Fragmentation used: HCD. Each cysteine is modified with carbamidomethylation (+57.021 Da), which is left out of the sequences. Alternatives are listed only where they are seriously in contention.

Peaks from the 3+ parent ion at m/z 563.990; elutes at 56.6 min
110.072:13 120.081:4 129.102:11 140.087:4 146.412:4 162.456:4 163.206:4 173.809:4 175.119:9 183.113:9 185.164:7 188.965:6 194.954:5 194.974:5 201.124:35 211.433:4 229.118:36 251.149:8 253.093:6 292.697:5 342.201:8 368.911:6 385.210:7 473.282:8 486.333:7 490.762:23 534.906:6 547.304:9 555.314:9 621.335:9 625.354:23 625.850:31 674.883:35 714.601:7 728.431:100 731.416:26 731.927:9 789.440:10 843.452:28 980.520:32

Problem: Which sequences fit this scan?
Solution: LDLVGVLHDPETLLR (99%)

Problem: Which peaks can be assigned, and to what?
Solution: 110.07: H immonium, 175.12: y1, 201.12: a2, 229.12: b2, 251.15: internal LH, 253.09: internal HD, 342.20: b3, 385.21: internal DLVG, 490.76: y8 2+, 547.30: y9 2+, 625.35: y11 2+, 625.85: y11 2+ isotope, 674.88: y12 2+, 728.43: y6, 731.42: y13 2+, 843.45: y7, 980.52: y8